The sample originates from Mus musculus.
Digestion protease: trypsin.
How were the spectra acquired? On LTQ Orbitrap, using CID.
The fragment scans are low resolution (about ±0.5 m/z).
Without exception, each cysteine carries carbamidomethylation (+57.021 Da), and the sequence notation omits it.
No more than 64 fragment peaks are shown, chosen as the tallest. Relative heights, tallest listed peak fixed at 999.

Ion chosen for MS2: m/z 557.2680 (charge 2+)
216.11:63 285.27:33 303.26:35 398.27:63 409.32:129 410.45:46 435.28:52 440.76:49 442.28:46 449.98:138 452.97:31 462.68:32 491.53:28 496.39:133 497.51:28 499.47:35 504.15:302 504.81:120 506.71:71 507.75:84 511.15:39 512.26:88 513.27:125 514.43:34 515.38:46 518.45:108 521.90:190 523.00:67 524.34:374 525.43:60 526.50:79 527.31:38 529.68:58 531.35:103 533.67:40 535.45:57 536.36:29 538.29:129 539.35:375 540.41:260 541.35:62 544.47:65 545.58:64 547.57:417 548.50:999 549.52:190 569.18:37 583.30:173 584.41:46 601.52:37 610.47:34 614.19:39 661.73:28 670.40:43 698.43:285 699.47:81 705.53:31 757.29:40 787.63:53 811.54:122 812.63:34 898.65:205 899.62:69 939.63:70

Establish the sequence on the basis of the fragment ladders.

The precursor at m/z 557.2680, charge 2+, has a neutral mass of 1112.521 Da.

From the C-terminus, the y series, with water plus one proton (19.018) as its origin:
y ion 409.32: +390.30 = a gap, not read here
y ion 496.39: +87.07 = S
y ion 583.30: +86.91 = S
y ion 698.43: +115.13 = D
y ion 811.54: +113.11 = L/I
y ion 898.65: +87.11 = S
Remaining mass between the last y ion and MH+: 214.88 = a gap that could be K/Q + S, or N + T

b ions in order from the N-terminus, measured from a proton (1.007):
b2 216.11: +215.10 = a gap that could be K/Q + S, or N + T
b3 303.26: +87.15 = S
b5 531.35: +228.09 = a gap that could be D + L/I, or E + V, or M + P, or N + N
b7 705.53: +174.18 = a mass that would fit S + S
b9 939.63: +234.10 = a gap that could be A + Y, or F + S, or H + P, or M(+15.99) + S
The last b ion falls 155.89 short of MH+ minus water, which corresponds to R

Sequence with mass gaps: <gap 215.10>SLDSS<gap 234.10>R. L is written for L/I.

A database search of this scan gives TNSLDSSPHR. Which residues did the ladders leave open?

Gap 215.10 -> TN (215.091)
Gap 234.10 -> PH (234.112)
The whole peptide comes to 1112.521 Da, against 1112.521 measured.

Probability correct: 0.99
Fragment annotation:
mz,ion
216.11,b2+
285.27,b3-H2O+
303.26,b3+
398.27,b4-H2O+
409.32,y3+
410.45,y3+ iso1
449.98,y8++
496.39,y4+
497.51,y4+ iso1
513.27,b5-H2O+
531.35,b5+
548.50,precursor-H2O++
583.30,y5+
584.41,y5+ iso1
698.43,y6+
699.47,y6+ iso1
705.53,b7+
811.54,y7+
812.63,y7+ iso1
898.65,y8+
899.62,y8+ iso1
939.63,b9+